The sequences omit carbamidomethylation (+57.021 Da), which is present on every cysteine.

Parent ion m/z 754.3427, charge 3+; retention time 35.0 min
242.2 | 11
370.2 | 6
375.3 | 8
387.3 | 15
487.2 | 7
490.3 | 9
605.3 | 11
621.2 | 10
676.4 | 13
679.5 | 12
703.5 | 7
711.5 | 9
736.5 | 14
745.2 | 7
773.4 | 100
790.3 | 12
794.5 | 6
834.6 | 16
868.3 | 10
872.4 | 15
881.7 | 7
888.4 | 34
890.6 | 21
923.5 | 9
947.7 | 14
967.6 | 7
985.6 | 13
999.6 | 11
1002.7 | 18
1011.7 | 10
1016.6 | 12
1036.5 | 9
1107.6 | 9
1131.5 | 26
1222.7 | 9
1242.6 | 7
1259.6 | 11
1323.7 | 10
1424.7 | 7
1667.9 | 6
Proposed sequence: WTNLCDVIQDQDPADDTVR (99%)
Mods: only the fixed ones
Monoisotopic mass: 2260.0066 Da
Cleavages seen: 10 of 18
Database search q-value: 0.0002
Measured neutral mass: 2260.006 Da
Ions assigned:
- 375.3: y3
- 387.3: y7++
- 490.3: y4
- 605.3: y5
- 676.4: y6
- 736.5: y13++
- 745.2: b12++
- 773.4: y7
- 790.3: b6
- 872.4: b7-NH3
- 888.4: y8
- 985.6: b17-H2O++
- 1016.6: y9
- 1131.5: y10
- 1242.6: y11-NH3
- 1259.6: y11

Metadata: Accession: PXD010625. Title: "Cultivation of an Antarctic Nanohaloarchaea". Sample details: run type: fraction series; organism: Candidatus Nanohaloarchaeum antarcticus with Halorubrum lacusprofundi (enrichment co-culture); material: cells (whole cell protein extract); extract: SDS-PAGE gel slice, in-gel trypsin digest; fraction: gel slice 95-175 kDa. Digestion of the proteins employed trypsin. Instrument used: Orbitrap Fusion Lumos. Fragment tolerance: 0.5 m/z.